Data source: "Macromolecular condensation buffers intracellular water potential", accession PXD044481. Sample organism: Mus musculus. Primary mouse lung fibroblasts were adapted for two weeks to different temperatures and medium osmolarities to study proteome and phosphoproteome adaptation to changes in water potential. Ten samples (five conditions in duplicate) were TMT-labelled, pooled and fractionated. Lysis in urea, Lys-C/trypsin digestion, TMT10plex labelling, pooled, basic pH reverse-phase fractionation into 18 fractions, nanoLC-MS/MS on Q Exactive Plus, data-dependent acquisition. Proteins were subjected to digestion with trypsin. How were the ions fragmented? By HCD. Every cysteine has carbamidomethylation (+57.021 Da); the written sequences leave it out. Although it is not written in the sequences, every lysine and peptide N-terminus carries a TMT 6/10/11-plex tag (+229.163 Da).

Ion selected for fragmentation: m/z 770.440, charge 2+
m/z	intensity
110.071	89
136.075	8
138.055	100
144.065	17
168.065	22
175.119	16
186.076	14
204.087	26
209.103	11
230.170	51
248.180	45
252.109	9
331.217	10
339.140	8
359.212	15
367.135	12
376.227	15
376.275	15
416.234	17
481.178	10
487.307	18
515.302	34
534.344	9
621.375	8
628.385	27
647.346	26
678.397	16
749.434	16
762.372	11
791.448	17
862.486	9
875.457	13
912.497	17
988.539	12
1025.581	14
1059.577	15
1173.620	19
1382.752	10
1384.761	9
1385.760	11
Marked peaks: 376.275 = y1 +K, 534.344 = y3 +GT, 621.375 = y4 +S, 678.397 = y5 +G, 749.434 = y6 +A, 912.497 = y7 +Y, 1025.581 = y8 +L, 359.212 = b1 +E, 416.234 = b2 +G, 515.302 = b3 +V, 628.385 = b4 +L, 791.448 = b5 +Y, 862.486 = b6 +A, 331.217 = a1, 487.307 = a3, 136.075 = Imm-Y, 230.170 = whole tag
ID: EGVLYAGSGTK
Est. probability: 0.99
Modified residues: only the fixed ones
Molecular formula: C63[13C]8H116N14[15N]2O21
Calculated monoisotopic mass: 1538.8710 Da
Intensity explained: 37%
Bond coverage: 9 of 10
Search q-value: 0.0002
Taxon: Mus musculus
Observed mass: 1538.865 Da